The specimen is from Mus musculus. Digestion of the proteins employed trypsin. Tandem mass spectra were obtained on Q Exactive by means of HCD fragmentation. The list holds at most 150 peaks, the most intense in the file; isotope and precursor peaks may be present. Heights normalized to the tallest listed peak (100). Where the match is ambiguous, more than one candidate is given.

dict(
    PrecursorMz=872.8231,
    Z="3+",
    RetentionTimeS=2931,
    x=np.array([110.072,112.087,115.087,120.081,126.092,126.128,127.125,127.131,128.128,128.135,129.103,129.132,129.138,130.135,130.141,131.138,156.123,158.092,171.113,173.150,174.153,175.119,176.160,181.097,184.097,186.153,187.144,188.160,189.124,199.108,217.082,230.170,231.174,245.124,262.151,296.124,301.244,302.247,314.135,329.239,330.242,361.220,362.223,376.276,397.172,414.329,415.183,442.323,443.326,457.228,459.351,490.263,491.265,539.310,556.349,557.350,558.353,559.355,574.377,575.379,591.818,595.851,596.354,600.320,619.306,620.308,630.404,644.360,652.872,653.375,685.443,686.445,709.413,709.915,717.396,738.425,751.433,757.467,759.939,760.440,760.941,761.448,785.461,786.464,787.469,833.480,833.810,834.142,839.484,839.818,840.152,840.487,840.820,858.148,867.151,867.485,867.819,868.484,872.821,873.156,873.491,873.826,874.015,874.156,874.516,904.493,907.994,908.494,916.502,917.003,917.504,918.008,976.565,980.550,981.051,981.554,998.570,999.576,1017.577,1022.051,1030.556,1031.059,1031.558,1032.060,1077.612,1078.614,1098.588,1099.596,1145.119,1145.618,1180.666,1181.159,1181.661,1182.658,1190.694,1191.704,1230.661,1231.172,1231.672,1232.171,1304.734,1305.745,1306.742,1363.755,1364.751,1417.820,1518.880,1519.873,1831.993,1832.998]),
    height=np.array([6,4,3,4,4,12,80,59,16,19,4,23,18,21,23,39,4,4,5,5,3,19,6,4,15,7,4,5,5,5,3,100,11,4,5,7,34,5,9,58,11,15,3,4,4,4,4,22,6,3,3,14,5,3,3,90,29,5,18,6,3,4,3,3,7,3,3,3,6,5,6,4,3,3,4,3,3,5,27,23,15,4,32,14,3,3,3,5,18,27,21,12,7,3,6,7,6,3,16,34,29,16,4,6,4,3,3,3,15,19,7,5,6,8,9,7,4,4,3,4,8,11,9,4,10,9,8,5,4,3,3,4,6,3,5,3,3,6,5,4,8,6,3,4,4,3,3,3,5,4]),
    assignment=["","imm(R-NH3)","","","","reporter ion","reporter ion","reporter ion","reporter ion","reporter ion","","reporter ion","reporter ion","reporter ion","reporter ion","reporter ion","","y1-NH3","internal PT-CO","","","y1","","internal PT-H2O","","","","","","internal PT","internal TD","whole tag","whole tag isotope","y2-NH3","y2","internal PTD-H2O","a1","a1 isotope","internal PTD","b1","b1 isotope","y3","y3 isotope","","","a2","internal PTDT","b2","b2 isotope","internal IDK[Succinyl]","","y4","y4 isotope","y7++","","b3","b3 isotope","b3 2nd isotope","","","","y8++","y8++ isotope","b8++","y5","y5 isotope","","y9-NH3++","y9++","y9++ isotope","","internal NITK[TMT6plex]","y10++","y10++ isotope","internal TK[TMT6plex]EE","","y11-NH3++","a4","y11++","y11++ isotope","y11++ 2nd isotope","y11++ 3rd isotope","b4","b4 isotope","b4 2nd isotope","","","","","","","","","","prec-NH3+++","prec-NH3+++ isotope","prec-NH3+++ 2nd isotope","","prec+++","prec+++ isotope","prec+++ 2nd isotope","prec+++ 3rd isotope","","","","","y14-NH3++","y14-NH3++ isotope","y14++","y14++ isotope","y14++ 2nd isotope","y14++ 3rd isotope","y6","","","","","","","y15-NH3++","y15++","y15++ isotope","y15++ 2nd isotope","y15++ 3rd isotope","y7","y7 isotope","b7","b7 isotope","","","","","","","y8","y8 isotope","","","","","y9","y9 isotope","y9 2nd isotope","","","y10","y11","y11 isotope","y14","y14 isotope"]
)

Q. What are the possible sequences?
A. [TMT6plex]-VIDK[Succinyl]PTDTLNITK[TMT6plex]EEVSR [0.90]

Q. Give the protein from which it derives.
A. Titin (Ttn, A2ASS6), residues 17227 to 17244.

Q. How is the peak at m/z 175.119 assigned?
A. The peak at m/z 175.119 belongs to y1, i.e. the last residue (R), charge 1+.